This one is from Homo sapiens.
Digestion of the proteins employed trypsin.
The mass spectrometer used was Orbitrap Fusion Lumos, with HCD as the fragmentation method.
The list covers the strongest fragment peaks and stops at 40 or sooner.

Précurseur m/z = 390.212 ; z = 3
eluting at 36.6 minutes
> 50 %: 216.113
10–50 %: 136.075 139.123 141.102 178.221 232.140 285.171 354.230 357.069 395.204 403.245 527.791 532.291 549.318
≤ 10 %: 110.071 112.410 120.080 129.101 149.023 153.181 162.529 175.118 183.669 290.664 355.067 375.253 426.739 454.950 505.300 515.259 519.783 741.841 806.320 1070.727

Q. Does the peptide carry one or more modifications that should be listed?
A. Yes, the peptide is modified: a diglycine remnant of ubiquitin on K5.

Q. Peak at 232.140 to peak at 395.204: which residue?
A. The difference is 163.064, which corresponds to tyrosine (Y), residue mass 163.063.

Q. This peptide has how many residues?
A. Peptide length = 8 residues.

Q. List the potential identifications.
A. RVFEK(gg)YGR 99%

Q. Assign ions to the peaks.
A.
175.118 y1 +R
232.140 y2 +G
395.204 y3 +Y
403.245 b3 +RVF
532.291 b4 +E
120.080 b2-NH3²⁺
515.259 b4-NH3
375.253 a3
136.075 imm(Y)

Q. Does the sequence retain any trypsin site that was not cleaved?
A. 1, namely after R1.